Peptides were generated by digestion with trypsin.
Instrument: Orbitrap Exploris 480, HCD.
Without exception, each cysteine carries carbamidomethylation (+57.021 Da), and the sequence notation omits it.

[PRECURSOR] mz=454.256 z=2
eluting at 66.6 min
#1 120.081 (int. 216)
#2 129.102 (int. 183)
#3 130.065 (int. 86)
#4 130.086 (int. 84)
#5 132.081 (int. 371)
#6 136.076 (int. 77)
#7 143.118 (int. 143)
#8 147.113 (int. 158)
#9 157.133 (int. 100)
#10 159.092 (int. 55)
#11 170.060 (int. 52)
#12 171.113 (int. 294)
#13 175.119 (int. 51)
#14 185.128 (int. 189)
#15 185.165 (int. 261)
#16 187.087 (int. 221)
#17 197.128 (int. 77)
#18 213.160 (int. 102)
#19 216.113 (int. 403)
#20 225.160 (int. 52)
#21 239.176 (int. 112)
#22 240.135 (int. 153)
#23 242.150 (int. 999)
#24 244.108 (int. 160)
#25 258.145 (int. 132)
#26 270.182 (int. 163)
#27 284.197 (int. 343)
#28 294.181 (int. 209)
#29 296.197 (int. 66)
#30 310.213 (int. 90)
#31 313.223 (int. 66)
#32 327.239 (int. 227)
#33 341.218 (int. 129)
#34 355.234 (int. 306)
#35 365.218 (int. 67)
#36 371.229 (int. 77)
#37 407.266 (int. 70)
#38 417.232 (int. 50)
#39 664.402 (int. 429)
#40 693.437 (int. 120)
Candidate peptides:
  GWGSLLFK 0.95
Elemental formula: C45H66N10O10 | Calculated monoisotopic mass: 906.4963 Da | Share of listed intensity explained: 33% | Bond coverage: 4 of 7 | Order not shown by the fragments: G1-W2, G3-L5
Peak labels:
120.081 → F immonium
129.102 → y(1)-H2O
130.086 → y(1)-NH3
147.113 → y(1)
159.092 → W immonium
216.113 → a(2)
240.135 → internal GSL-H2O
244.108 → b(2)
258.145 → internal GSL
294.181 → y(2)
371.229 → internal GSLL
407.266 → y(3)
417.232 → y(7)-NH3++
664.402 → y(6)